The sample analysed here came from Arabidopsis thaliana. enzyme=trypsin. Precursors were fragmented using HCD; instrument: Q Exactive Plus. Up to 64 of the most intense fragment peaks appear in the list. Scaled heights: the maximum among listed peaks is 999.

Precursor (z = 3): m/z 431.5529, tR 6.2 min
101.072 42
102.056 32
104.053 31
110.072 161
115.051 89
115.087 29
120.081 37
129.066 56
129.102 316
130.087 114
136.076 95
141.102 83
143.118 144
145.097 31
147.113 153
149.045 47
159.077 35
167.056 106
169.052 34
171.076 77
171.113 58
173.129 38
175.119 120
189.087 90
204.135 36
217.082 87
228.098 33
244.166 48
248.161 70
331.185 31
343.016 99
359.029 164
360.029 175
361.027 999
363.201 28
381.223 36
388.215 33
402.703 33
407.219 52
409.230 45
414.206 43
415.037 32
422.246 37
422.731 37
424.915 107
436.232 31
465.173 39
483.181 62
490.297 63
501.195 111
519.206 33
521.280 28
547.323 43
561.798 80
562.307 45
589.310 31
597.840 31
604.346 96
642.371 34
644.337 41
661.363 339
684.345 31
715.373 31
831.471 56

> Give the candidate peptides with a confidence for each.
TDGSTGIGNK[+114.0429]TK [99%]

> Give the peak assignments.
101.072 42 unassigned
102.056 32 unassigned
104.053 31 unassigned
110.072 161 unassigned
115.051 89 unassigned
115.087 29 unassigned
120.081 37 unassigned
129.066 56 unassigned
129.102 316 y_1-H2O
130.087 114 y_1-NH3
136.076 95 unassigned
141.102 83 unassigned
143.118 144 unassigned
145.097 31 unassigned
147.113 153 y_1
149.045 47 unassigned
159.077 35 unassigned
167.056 106 unassigned
169.052 34 unassigned
171.076 77 unassigned
171.113 58 unassigned
173.129 38 unassigned
175.119 120 unassigned
189.087 90 a_2
204.135 36 unassigned
217.082 87 b_2
228.098 33 unassigned
244.166 48 unassigned
248.161 70 y_2
331.185 31 y_5^2
343.016 99 unassigned
359.029 164 unassigned
360.029 175 unassigned
361.027 999 unassigned
363.201 28 unassigned
381.223 36 unassigned
388.215 33 unassigned
402.703 33 unassigned
407.219 52 unassigned
409.230 45 unassigned
414.206 43 unassigned
415.037 32 unassigned
422.246 37 unassigned
422.731 37 unassigned
424.915 107 unassigned
436.232 31 unassigned
465.173 39 unassigned
483.181 62 unassigned
490.297 63 y_3
501.195 111 b_6-H2O
519.206 33 b_6
521.280 28 unassigned
547.323 43 unassigned
561.798 80 unassigned
562.307 45 unassigned
589.310 31 unassigned
597.840 31 unassigned
604.346 96 y_4
642.371 34 unassigned
644.337 41 y_5-NH3
661.363 339 y_5
684.345 31 unassigned
715.373 31 unassigned
831.471 56 y_7

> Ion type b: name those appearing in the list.
b2 and b6.

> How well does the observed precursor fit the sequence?
Theoretical m/z 431.5529; mass error 0.0 ppm.

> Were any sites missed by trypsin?
Zero.